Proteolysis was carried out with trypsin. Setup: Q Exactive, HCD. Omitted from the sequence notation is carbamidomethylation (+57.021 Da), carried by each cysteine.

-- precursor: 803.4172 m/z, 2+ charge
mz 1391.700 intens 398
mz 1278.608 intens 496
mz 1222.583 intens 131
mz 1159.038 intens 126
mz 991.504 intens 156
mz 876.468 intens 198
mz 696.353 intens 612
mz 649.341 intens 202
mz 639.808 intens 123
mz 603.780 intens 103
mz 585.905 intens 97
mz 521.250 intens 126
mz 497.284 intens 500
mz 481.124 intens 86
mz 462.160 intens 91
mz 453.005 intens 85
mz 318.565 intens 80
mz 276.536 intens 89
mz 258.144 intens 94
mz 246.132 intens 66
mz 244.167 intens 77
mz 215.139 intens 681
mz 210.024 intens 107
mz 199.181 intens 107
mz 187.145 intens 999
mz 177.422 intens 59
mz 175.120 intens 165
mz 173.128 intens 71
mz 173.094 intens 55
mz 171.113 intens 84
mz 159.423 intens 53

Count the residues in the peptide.
It has 14 residues.

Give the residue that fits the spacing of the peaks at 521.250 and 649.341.
They sit 128.091 apart, and that matches lysine (K) (residue mass 128.095).

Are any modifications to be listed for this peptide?
No.

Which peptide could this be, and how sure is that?
1. TILGTEDNIKNMTR (confident, 99%)

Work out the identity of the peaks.
a2 187.15, b2 215.14, y12^2 696.35, y11 1278.61, y12 1391.70, y5 649.34, y7 876.47, y1 175.12, y8 991.50, y4 521.25, y11^2 639.81, internal-LG 171.11

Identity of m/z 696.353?
Peak at m/z 696.353, assigned y12^2: the last 12 residues (LGTEDNIKNMTR), charge 2+.